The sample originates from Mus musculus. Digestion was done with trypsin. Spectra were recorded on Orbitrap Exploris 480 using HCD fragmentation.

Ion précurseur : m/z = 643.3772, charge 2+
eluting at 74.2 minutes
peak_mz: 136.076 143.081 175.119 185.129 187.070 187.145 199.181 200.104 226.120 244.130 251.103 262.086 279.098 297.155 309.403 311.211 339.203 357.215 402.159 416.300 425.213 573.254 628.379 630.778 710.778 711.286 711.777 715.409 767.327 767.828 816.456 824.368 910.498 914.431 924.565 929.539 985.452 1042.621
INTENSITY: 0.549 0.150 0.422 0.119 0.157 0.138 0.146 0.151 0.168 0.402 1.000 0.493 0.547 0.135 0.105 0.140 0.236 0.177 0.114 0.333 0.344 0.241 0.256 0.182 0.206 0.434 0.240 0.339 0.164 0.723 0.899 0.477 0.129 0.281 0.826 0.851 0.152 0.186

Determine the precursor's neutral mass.
The m/z less the proton mass (1.00728), all multiplied by 2, is 1284.740 Da.

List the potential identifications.
AATILTSPDLRK, probability 99%

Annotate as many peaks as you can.
  816.456 y7
  929.539 y8
  244.130 b3
  715.409 y6
  416.300 y3
  628.379 y5
  339.203 b4-H2O
  1042.621 y9
  357.215 b4
  226.120 b3-H2O
  143.081 b2

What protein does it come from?
Aspartate aminotransferase, mitochondrial (Got2, P05202), residues 327 to 338.

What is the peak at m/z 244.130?
The signal at m/z 244.130 corresponds to b3, namely the first 3 residues (AAT), charge 1+.

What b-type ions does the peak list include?
b2, b3 and b4.